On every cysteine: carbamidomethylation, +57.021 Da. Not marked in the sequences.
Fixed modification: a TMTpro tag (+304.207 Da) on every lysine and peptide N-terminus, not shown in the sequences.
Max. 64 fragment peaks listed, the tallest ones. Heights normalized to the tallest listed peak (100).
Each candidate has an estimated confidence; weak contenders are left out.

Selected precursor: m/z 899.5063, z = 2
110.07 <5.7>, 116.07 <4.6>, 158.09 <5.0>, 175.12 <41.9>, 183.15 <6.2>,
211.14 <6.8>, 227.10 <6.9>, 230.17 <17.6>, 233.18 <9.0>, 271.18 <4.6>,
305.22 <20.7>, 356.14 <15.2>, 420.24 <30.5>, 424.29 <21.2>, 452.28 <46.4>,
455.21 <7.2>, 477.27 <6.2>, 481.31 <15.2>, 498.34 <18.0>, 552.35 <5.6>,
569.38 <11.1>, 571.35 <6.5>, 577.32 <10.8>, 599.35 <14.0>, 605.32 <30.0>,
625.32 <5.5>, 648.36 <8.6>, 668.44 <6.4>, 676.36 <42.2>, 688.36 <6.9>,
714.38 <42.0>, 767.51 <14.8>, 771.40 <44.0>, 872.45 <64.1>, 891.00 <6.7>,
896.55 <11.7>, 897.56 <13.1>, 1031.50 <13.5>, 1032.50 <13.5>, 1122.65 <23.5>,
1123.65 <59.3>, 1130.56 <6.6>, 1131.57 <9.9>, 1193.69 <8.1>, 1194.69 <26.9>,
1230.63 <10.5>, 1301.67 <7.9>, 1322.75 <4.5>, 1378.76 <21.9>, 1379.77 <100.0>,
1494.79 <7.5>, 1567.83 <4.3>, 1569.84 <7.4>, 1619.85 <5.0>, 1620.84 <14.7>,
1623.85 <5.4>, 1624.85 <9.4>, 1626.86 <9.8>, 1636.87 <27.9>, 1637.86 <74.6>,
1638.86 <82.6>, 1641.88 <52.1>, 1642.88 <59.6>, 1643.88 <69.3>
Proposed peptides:
1) DGQAPEEVVAPLLR, probability 99%
Modified residues: only the fixed ones | Formula: C73[13C]7H133N19[15N]2O25 | Monoisotopic mass: 1796.9957 Da | Error: +1.3 ppm | Matched intensity: 31% | Bonds covered: 10 of 13 | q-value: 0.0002 | Measured neutral mass: 1796.998 Da | Order not shown by the fragments: P5-E6, P11-L13
Matched peaks:
110.07 <5.7> <n/a>, 116.07 <4.6> <n/a>, 158.09 <5.0> <y1-NH3>, 175.12 <41.9> <y1>, 183.15 <6.2> <n/a>,
211.14 <6.8> <n/a>, 227.10 <6.9> <n/a>, 230.17 <17.6> <n/a>, 233.18 <9.0> <n/a>, 271.18 <4.6> <y2-NH3>,
305.22 <20.7> <tag ion>, 356.14 <15.2> <int(PEE)>, 420.24 <30.5> <b1>, 424.29 <21.2> <n/a>, 452.28 <46.4> <n/a>,
455.21 <7.2> <int(PEEV)>, 477.27 <6.2> <b2>, 481.31 <15.2> <y4-NH3>, 498.34 <18.0> <y4>, 552.35 <5.6> <y5-NH3>,
569.38 <11.1> <y5>, 571.35 <6.5> <n/a>, 577.32 <10.8> <a3>, 599.35 <14.0> <n/a>, 605.32 <30.0> <b3>,
625.32 <5.5> <int(PEEVVA)>, 648.36 <8.6> <a4>, 668.44 <6.4> <y6>, 676.36 <42.2> <b4>, 688.36 <6.9> <n/a>,
714.38 <42.0> <n/a>, 767.51 <14.8> <y7>, 771.40 <44.0> <n/a>, 872.45 <64.1> <n/a>, 891.00 <6.7> <parent-NH3++>,
896.55 <11.7> <y8>, 897.56 <13.1> <y8 isotope>, 1031.50 <13.5> <b7>, 1032.50 <13.5> <b7 isotope>, 1122.65 <23.5> <y10>,
1123.65 <59.3> <n/a>, 1130.56 <6.6> <b8>, 1131.57 <9.9> <n/a>, 1193.69 <8.1> <y11>, 1194.69 <26.9> <n/a>,
1230.63 <10.5> <n/a>, 1301.67 <7.9> <n/a>, 1322.75 <4.5> <n/a>, 1378.76 <21.9> <y13>, 1379.77 <100.0> <n/a>,
1494.79 <7.5> <n/a>, 1567.83 <4.3> <n/a>, 1569.84 <7.4> <n/a>, 1619.85 <5.0> <n/a>, 1620.84 <14.7> <n/a>,
1623.85 <5.4> <n/a>, 1624.85 <9.4> <n/a>, 1626.86 <9.8> <n/a>, 1636.87 <27.9> <n/a>, 1637.86 <74.6> <n/a>,
1638.86 <82.6> <n/a>, 1641.88 <52.1> <n/a>, 1642.88 <59.6> <n/a>, 1643.88 <69.3> <n/a>

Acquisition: Sample from Homo sapiens. Recorded for this sample: material: cells. Proteolytic enzyme: trypsin. Fragment ions were generated by HCD.